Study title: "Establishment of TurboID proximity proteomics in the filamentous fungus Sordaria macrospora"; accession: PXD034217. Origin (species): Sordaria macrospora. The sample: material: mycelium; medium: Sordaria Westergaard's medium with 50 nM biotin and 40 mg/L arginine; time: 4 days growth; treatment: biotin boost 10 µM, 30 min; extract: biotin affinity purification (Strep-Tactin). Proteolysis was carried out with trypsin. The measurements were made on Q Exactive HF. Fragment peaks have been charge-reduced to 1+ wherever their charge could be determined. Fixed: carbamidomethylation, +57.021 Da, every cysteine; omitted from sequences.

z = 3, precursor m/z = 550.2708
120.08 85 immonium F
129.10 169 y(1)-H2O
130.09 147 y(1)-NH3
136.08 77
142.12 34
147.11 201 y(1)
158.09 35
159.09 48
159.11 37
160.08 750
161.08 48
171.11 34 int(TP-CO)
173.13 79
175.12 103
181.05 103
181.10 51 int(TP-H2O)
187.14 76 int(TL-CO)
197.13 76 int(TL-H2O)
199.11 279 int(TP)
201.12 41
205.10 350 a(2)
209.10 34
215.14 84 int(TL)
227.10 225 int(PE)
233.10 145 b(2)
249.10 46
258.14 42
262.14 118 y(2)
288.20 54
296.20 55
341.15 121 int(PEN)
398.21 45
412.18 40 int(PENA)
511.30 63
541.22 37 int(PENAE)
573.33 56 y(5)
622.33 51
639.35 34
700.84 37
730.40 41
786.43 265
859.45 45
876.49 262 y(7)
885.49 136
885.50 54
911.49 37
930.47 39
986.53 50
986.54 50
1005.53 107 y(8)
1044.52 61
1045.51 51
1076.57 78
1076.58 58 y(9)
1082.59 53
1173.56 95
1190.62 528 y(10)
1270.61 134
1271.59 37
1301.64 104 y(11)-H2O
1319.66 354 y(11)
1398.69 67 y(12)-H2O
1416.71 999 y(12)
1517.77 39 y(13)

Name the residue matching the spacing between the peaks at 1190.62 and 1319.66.
For a gap of 129.04, the match is glutamate (E), with residue mass 129.04.

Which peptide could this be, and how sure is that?
1) MTPENAEFRPTLDK, probability 99%

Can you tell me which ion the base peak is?
The identity of the m/z 1416.71 peak is y(12): the last 12 residues (PENAEFRPTLDK), charge 1+.

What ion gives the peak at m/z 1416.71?
The peak at m/z 1416.71 belongs to y(12), i.e. the last 12 residues (PENAEFRPTLDK), charge 1+.

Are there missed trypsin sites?
Missed sites: 0.

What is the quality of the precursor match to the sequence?
The theoretical m/z is 550.2715, which gives an error of -1.3 ppm.